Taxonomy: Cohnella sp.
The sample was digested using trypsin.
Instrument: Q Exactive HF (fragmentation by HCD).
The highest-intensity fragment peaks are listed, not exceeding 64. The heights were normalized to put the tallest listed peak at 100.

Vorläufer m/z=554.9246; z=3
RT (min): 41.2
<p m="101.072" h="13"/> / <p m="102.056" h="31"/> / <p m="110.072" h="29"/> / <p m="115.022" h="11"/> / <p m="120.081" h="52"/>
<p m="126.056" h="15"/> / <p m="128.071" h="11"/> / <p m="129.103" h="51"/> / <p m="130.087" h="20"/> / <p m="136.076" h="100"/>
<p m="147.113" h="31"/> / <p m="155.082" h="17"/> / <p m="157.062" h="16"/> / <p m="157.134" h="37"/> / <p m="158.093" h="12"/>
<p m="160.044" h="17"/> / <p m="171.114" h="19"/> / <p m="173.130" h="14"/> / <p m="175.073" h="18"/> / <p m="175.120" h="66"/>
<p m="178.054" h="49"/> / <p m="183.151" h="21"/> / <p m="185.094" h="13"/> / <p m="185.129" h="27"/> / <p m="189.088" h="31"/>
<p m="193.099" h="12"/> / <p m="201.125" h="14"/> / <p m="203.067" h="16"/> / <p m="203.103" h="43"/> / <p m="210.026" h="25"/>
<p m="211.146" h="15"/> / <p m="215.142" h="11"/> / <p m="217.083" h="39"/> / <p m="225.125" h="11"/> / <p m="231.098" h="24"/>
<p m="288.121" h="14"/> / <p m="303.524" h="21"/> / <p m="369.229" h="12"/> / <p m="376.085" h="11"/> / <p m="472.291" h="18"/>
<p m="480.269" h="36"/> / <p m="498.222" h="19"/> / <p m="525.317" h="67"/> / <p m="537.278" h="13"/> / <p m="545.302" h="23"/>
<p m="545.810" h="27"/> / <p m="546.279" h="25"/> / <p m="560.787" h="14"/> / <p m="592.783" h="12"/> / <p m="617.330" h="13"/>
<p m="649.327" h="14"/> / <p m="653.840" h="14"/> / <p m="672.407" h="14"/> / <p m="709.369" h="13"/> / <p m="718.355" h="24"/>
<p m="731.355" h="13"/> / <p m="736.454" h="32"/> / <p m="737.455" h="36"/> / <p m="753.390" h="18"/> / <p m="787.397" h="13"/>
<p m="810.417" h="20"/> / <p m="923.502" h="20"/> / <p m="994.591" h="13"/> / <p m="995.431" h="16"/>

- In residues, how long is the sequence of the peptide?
  Its length is 13 residues.

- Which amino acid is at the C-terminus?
  That is arginine (R).

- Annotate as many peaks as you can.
  136.076,immonium Y
175.120,y1
120.081,immonium F
480.269,y4
110.072,immonium H
175.073,a2
753.390,y6
203.067,b2
649.327,y10²⁺
592.783,y9²⁺
158.093,y1-NH3

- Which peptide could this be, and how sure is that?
  SDYLFM[Oxidation]HC[Carbamidomethyl]LPAHR
Certainty: confident
Also possible: n/a